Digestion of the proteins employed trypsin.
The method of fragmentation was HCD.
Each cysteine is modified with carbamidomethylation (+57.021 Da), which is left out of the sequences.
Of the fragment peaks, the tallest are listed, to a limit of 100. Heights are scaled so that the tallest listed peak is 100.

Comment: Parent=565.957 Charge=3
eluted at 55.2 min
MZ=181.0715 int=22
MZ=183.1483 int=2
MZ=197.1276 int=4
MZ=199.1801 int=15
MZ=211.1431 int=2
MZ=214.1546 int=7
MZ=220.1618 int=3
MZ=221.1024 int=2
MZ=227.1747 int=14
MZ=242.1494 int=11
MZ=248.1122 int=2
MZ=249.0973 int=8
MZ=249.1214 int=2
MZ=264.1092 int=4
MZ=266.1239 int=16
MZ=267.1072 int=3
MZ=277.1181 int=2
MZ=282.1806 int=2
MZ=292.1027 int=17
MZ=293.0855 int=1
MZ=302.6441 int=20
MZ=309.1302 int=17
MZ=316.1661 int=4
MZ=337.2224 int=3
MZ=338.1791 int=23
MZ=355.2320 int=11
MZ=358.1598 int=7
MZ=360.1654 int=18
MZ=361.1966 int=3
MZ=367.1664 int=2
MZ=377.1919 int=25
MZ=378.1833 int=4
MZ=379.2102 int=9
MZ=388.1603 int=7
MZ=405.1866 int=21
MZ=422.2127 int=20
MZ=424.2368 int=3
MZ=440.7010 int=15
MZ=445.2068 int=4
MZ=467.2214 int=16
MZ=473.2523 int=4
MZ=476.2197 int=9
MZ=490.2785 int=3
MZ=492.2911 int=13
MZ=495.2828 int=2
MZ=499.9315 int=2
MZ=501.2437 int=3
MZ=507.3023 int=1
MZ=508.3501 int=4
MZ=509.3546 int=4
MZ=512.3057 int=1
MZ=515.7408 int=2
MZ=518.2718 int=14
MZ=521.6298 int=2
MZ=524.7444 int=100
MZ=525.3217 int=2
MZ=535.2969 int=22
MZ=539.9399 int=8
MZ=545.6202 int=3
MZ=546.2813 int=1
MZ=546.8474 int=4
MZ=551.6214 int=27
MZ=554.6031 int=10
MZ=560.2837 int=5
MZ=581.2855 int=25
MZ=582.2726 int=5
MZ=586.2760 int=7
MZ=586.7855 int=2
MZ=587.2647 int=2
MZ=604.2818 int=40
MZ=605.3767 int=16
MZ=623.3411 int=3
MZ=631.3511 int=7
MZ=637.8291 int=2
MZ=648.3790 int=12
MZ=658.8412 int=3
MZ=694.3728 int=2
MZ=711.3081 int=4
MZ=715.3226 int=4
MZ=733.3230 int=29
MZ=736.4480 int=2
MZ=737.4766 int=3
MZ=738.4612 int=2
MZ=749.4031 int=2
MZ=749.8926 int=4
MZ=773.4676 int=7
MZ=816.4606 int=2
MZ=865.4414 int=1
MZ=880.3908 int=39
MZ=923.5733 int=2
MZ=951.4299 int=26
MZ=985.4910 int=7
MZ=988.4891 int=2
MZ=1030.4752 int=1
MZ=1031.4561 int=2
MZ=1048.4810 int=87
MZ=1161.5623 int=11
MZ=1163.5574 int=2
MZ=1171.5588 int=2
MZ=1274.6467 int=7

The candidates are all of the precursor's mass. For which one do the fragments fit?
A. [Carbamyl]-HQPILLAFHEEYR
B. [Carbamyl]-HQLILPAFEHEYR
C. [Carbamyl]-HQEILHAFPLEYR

Answer: B, [Carbamyl]-HQLILPAFEHEYR. Matches (b and y ions) = 12 for A, 22 for B and 5 for C.

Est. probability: 99%
Annotation:
m/z 338.1791: y2
m/z 467.2214: y3
m/z 604.2818: y4
m/z 302.6441: y4^2
m/z 733.3230: y5
m/z 367.1664: y5^2
m/z 880.3908: y6
m/z 440.7010: y6^2
m/z 951.4299: y7
m/z 476.2197: y7^2
m/z 1048.4810: y8
m/z 524.7444: y8^2
m/z 1161.5623: y9
m/z 581.2855: y9^2
m/z 1274.6467: y10
m/z 637.8291: y10^2
m/z 694.3728: y11^2
m/z 181.0715: b1
m/z 309.1302: b2
m/z 422.2127: b3
m/z 535.2969: b4
m/z 648.3790: b5
m/z 586.2760: y4-18
m/z 358.1598: y5-18^2
m/z 1030.4752: y8-18
m/z 1031.4561: y8-17
m/z 515.7408: y8-18^2
m/z 749.8926: y12-17^2
m/z 292.1027: b2-17
m/z 405.1866: b3-17
m/z 518.2718: b4-17
m/z 631.3511: b5-17
m/z 507.3023: a4
m/z 560.2837: prec-17^3
m/z 183.1483: int(LP-28)
m/z 199.1801: int(LI-28)
m/z 211.1431: int(LP)
m/z 214.1546: int(QL-28)
m/z 227.1747: int(LI)
m/z 242.1494: int(QL)
m/z 249.0973: int(EH-18)
m/z 249.1214: int(FE-28)
m/z 267.1072: int(EH)
m/z 277.1181: int(FE)
m/z 282.1806: int(LPA)
m/z 316.1661: int(PAF)
m/z 355.2320: int(QLI)
m/z 445.2068: int(PAFE)
m/z 711.3081: int(PAFEHE)